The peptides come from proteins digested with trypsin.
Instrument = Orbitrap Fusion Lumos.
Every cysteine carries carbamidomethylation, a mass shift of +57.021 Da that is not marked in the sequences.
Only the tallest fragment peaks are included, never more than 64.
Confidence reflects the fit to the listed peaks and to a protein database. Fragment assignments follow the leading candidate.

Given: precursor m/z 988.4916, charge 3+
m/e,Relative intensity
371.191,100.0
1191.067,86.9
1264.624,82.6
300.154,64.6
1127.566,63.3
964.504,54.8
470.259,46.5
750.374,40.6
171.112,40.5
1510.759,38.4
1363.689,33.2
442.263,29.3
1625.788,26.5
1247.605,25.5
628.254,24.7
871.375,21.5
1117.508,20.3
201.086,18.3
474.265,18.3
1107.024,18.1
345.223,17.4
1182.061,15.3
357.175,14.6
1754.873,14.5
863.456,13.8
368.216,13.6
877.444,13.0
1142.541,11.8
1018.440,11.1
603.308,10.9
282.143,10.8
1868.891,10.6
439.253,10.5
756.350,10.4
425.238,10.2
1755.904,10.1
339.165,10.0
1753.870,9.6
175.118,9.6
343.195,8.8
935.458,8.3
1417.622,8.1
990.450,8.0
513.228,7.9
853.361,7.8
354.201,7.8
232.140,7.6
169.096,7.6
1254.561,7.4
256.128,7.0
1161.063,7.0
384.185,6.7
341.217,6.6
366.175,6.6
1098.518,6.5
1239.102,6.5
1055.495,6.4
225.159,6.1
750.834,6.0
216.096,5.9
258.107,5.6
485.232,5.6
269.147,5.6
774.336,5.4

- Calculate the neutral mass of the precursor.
  Neutral mass = 3 × (m/z − 1.00728) = 2962.453 Da.

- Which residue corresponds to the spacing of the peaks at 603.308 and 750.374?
  Taking the difference yields 147.066, in agreement with phenylalanine (F), residue mass 147.068.

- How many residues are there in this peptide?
  A total of 26 residues.

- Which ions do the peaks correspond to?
  371.191 = b4 | 1191.067 = y20(2+) | 1264.624 = y10 | 300.154 = b3 | 1127.566 = y9 | 964.504 = y8 | 470.259 = b5 | 750.374 = y6 | 171.112 = b2 | 1510.759 = y12 | 1363.689 = y11 | 442.263 = a5 | 1625.788 = y13 | 1247.605 = y21(2+) | 628.254 = internal-PASQED | 201.086 = internal-EA | 474.265 = y4 | 1107.024 = y18(2+) | 345.223 = y3 | 1182.061 = y20-H2O(2+) | 1754.873 = y14 isotope | 863.456 = y7 | 877.444 = y14(2+) | 1142.541 = y19(2+) | 603.308 = y5 | 282.143 = b3-H2O | 1868.891 = y15 | 1753.870 = y14 | 175.118 = y1 | 343.195 = a4 | 513.228 = internal-PASQE | 232.140 = y2 | 169.096 = internal-PA | 256.128 = internal-PAS | 384.185 = internal-PASQ | 1098.518 = y18-NH3(2+) | 1239.102 = y21-NH3(2+) | 216.096 = internal-SQ | 258.107 = internal-QE

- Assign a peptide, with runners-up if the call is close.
  GIEAVIPASQEDKDFVHYTIFEELGR
Est. probability: 0.99

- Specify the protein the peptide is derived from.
  Aspartate racemase (Fjoh_2497, A5FH02), residues 142 to 167.

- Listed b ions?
  b2, b3, b4 and b5.